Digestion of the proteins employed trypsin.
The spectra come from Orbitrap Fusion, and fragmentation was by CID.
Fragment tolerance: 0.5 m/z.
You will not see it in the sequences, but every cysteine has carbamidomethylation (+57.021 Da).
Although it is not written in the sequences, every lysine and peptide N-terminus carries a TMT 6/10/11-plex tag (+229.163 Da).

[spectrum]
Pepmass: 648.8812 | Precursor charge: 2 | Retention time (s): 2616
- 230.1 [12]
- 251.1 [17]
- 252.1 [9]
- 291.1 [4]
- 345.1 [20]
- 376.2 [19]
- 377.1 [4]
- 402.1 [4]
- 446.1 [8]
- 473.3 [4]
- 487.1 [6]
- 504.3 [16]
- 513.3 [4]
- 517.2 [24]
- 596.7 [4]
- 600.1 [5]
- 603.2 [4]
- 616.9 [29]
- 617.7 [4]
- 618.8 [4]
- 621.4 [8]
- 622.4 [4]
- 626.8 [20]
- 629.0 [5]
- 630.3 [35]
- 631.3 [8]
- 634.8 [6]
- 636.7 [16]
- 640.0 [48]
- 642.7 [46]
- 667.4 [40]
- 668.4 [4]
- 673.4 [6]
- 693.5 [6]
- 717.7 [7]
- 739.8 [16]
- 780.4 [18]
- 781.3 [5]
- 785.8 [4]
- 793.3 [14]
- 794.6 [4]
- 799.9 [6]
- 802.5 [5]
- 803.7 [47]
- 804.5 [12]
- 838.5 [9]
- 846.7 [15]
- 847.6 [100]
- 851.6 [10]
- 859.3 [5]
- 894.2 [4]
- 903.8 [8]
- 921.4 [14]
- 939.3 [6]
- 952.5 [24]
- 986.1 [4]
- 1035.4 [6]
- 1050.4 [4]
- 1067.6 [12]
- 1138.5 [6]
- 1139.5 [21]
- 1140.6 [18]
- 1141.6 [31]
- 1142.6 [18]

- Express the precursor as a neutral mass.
  1295.748 Da = 2 × (m/z − 1.00728).

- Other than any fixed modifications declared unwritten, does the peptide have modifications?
  The answer is no.

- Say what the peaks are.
  376.2 = y1+, 504.3 = y2+, 667.4 = y3+, 780.4 = y4+, 851.6 = y5+, 952.5 = y6+, 345.1 = b1+, 446.1 = b2+, 517.2 = b3+, 630.3 = b4+, 793.3 = b5+, 921.4 = b6+, 640.0 = precursor-H2O++, 377.1 = y1+ 13C, 631.3 = b4+ 13C, 668.4 = y3+ 13C, 781.3 = y4+ 13C

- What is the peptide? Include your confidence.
  * DTAIYQK | 99%

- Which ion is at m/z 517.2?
  At m/z 517.2: b3+, corresponding to the first 3 residues (DTA), charge 1+.